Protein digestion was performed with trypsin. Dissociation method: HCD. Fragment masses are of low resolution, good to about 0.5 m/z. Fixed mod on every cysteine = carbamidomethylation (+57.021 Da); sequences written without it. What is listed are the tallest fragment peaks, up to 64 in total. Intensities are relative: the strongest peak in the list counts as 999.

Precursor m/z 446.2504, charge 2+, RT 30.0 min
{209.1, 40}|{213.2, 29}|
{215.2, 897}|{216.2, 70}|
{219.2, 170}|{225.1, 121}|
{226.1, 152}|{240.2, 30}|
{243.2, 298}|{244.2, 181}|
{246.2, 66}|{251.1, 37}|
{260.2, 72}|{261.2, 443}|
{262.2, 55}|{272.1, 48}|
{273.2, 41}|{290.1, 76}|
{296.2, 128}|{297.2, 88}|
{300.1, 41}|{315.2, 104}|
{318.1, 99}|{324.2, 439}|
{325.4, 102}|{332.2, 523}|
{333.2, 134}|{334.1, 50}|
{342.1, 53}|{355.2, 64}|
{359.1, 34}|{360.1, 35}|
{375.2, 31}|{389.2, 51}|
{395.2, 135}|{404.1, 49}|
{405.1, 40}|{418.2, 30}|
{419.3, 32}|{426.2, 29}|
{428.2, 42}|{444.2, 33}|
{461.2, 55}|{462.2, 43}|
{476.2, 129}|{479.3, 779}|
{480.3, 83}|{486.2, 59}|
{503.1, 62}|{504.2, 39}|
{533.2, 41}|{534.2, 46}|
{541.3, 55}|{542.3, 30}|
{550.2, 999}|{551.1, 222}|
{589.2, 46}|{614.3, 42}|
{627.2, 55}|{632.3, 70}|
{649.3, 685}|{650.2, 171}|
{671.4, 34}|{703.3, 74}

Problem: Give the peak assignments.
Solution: 261.2 is y2 +NK; 332.2 is y3 +A; 479.3 is y4 +F; 550.2 is y5 +A; 649.3 is y6 +V; 342.1 is b3 +EIV; 315.2 is y3-NH3; 225.1 is b2-H2O; 226.1 is b2-NH3; 324.2 is b3-H2O; 395.2 is b4-H2O; 215.2 is a2; 243.2 is b2 or y2-H2O; 480.3 is y4 isotope; 551.1 is y5 isotope; 650.2 is y6 isotope

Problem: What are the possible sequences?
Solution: EIVAFANK [99%]

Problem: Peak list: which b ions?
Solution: b3.

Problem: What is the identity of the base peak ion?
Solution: The signal at m/z 550.2 corresponds to y5, namely the last 5 residues (AFANK), charge 1+.

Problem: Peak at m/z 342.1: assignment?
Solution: The peak at m/z 342.1 is b3: the first 3 residues (EIV), charge 1+.

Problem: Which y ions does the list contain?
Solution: y2, y3, y4, y5 and y6.